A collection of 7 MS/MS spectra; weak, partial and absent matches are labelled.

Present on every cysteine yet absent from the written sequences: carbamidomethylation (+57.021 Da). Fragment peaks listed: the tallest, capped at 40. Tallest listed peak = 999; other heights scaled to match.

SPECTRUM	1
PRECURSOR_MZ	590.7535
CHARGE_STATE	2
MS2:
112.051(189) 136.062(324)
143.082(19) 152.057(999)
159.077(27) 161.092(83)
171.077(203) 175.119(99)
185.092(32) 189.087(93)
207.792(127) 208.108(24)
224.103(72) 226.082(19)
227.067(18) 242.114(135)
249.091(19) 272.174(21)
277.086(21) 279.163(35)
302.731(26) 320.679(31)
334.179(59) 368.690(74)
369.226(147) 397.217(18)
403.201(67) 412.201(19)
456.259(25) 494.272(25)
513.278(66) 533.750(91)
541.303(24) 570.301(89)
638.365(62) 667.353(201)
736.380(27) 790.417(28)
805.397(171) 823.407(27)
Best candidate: TSASS(ph)PGGSPPR, probability 95%
Modifications: phosphorylation on S5 | Cleavages seen: 8 of 11 | Order not shown by the fragments: T1-S2, A3-S5
Marked peaks: {"161.092": "a2", "171.077": "b2-H2O", "175.119": "y1", "189.087": "b2", "242.114": "b3-H2O", "272.174": "y2", "334.179": "y7++", "368.690": "y8-H3PO4++", "369.226": "y3", "456.259": "y4", "513.278": "y5", "570.301": "y6", "667.353": "y7", "736.380": "y8-H3PO4", "823.407": "y9-H3PO4"}

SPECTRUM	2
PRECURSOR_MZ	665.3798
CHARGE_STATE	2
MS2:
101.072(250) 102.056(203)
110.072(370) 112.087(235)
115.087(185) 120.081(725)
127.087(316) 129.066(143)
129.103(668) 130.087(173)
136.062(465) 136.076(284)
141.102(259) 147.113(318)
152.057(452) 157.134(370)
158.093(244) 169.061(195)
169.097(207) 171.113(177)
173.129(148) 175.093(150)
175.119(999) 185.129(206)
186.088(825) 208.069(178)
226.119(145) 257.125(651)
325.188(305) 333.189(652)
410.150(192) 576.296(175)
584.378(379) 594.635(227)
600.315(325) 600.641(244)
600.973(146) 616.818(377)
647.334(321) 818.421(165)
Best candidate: GQAIFTQPAGVIK, probability 90%
Modifications: none | Cleavages seen: 4 of 12 | Order not shown by the fragments: G1-Q2, I4-Q7, P8-I12
Marked peaks: {"101.072": "Imm-Q", "120.081": "Imm-F", "129.103": "y1-H2O", "130.087": "y1-NH3", "147.113": "y1", "158.093": "a2", "169.061": "b2-NH3", "186.088": "b2", "226.119": "internal PAG", "257.125": "b3", "325.188": "internal PAGV", "584.378": "y6", "600.315": "b6-H2O"}

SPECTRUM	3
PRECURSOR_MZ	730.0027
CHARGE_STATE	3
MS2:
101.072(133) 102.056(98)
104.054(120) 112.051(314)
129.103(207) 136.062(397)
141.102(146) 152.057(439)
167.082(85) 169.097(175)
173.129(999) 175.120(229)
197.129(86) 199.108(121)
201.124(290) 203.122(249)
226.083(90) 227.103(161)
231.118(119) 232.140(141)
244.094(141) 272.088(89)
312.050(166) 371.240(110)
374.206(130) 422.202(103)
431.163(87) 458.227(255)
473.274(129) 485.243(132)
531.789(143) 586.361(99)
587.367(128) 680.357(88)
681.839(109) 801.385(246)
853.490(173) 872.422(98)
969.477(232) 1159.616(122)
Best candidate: ENLTPEKT(ph)PEPASQQPEGR, probability 65% / ENLT(ph)PEKTPEPASQQPEGR, probability 25%
Too few site-determining ions to place the modification firmly.
Marked peaks for the leading candidate: {"101.072": "Imm-Q", "102.056": "a1", "175.120": "y1", "226.083": "b2-H2O", "232.140": "y2", "244.094": "b2", "458.227": "b4", "485.243": "y9++", "801.385": "y7", "872.422": "y8", "969.477": "y9"}

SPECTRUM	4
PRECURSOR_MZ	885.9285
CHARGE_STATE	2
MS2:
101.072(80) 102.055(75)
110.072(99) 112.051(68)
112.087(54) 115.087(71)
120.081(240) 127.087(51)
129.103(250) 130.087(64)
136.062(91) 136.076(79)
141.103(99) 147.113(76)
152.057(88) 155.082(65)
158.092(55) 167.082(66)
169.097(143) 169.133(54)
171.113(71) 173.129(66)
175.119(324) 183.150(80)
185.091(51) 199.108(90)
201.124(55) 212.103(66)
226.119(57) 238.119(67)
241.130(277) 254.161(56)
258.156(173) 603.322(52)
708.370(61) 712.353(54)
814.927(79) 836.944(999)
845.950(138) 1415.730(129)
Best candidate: TRPLS(ph)VYAAENAAATR, probability 60%
Marked peaks: {"102.055": "Imm-E", "112.087": "Imm-R-NH3", "136.076": "Imm-Y", "158.092": "y1-NH3", "175.119": "y1", "241.130": "b2-NH3", "254.161": "internal RP", "258.156": "b2", "603.322": "y6", "708.370": "y14-H3PO4++", "836.944": "p-H3PO4++", "1415.730": "y14-H3PO4"}

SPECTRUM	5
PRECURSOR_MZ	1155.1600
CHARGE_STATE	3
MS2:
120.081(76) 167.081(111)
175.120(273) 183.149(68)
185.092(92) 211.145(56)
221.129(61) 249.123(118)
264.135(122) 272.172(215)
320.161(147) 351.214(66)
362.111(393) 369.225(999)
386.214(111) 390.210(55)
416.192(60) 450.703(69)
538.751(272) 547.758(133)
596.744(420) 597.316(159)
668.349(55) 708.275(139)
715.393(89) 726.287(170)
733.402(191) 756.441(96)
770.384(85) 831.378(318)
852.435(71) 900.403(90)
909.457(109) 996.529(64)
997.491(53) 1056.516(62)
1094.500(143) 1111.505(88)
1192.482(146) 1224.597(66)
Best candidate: TFALSDGFVGTDPSPSSCSSSALPPS(ph)PPST(ph)PPR, probability 60% / TFALSDGFVGTDPSPSSCSSSALPPS(ph)PPS(ph)TPPR, probability 25%
Too few site-determining ions to place the modification firmly.
Marked peaks for the leading candidate: {"120.081": "Imm-F", "167.081": "internal PS-H2O", "175.120": "y1", "183.149": "internal LP-CO", "185.092": "internal PS", "211.145": "internal LP", "221.129": "a2", "249.123": "b2", "272.172": "y2", "320.161": "b3", "351.214": "y3-H2O", "362.111": "internal PPS(ph)", "369.225": "y3", "416.192": "y7++", "450.703": "y8-H3PO4++", "547.758": "y10-H3PO4++", "596.744": "y10++", "733.402": "y7-H3PO4", "831.378": "y7", "900.403": "y8-H3PO4", "1094.500": "y10-H3PO4", "1192.482": "y10"}

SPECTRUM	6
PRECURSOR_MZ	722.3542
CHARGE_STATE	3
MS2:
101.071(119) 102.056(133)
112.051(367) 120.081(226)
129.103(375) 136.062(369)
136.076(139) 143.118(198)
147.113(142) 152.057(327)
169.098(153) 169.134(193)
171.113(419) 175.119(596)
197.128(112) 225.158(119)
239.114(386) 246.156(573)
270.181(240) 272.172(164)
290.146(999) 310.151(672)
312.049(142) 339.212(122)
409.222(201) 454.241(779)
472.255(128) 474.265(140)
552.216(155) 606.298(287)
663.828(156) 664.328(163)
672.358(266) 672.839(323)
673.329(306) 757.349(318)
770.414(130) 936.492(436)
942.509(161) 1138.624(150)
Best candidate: VAVVSEQSEPVAS(ph)QTVLDAR, probability 60% / VAVVSEQSEPVASQT(ph)VLDAR, probability 25%
Too few site-determining ions to place the modification firmly.
Marked peaks for the leading candidate: {"101.071": "Imm-Q", "102.056": "Imm-E", "143.118": "a2", "171.113": "b2", "175.119": "y1", "246.156": "y2", "270.181": "b3", "474.265": "y4", "942.509": "y9-H3PO4", "1138.624": "y11-H3PO4"}

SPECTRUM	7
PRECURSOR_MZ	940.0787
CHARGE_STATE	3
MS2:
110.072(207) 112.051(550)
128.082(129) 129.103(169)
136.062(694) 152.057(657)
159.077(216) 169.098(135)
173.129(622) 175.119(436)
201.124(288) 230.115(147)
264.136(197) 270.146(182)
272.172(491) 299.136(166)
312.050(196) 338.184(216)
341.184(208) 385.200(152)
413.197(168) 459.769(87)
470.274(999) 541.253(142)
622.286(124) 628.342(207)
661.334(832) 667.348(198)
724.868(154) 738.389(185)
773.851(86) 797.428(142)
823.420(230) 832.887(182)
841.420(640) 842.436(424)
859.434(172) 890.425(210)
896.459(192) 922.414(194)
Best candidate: SIS(ph)AASAESSTISPPASEASAAQS(ph)PPTR, probability 40% / SISAASAESSTIS(ph)PPASEASAAQS(ph)PPTR, probability 15% / S(ph)ISAASAESSTISPPASEASAAQS(ph)PPTR, probability 15% / SISAAS(ph)AESSTISPPASEASAAQS(ph)PPTR, probability 5%
Too few site-determining ions to place the modification firmly.
Marked peaks for the leading candidate: {"173.129": "a2", "175.119": "y1", "201.124": "b2", "230.115": "internal AAS", "270.146": "b3-H3PO4", "341.184": "b4-H3PO4", "470.274": "y4", "667.348": "y6-H3PO4", "724.868": "y15-H3PO4++", "738.389": "y7-H3PO4", "773.851": "y15++", "896.459": "y9-H3PO4"}

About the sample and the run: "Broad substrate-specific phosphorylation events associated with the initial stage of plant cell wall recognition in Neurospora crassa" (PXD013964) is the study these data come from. Source species: Neurospora crassa. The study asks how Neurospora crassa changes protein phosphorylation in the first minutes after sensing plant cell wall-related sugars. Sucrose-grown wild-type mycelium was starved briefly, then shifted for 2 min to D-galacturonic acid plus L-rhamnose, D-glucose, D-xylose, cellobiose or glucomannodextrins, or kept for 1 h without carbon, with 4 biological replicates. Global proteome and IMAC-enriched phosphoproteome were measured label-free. The protease used was trypsin. Acquired on Q Exactive.